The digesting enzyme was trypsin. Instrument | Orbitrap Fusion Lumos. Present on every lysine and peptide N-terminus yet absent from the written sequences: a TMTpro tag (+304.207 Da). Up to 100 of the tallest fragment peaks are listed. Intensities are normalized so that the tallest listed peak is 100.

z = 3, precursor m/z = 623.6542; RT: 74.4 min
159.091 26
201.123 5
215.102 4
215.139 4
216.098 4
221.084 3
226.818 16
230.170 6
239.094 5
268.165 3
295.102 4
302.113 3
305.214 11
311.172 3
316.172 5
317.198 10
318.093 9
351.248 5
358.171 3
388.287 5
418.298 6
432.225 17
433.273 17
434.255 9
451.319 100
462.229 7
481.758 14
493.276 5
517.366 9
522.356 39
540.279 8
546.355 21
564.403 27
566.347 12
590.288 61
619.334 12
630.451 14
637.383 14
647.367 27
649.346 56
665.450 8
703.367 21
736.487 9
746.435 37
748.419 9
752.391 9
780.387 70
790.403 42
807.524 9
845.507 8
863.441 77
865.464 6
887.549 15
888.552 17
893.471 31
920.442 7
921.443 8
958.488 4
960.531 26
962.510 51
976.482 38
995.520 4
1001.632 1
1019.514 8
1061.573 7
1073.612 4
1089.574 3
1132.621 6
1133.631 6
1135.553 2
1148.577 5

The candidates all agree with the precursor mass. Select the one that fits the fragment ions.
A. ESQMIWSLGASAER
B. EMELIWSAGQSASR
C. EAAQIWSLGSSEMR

Pick A, ESQMIWSLGASAER.

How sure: confident
What each peak is:
mz,ion
780.387,b4
590.288,y6
649.346,b3
790.403,y8
976.482,y9
893.471,b5
159.091,W immonium
703.367,y7
305.214,tag ion
434.255,b1
752.391,a4
462.229,y4
1148.577,b7-H2O
216.098,internal GAS
1089.574,y10
358.171,y3-NH3
Likely interfering peptide: QISDDVVALTAK [z=3] - y1 451.319, y2 522.356, b2 546.355, y4 736.487, b4 748.419, y5 807.524, b5 863.441, b6 962.510, b7 1061.573, b8 1132.621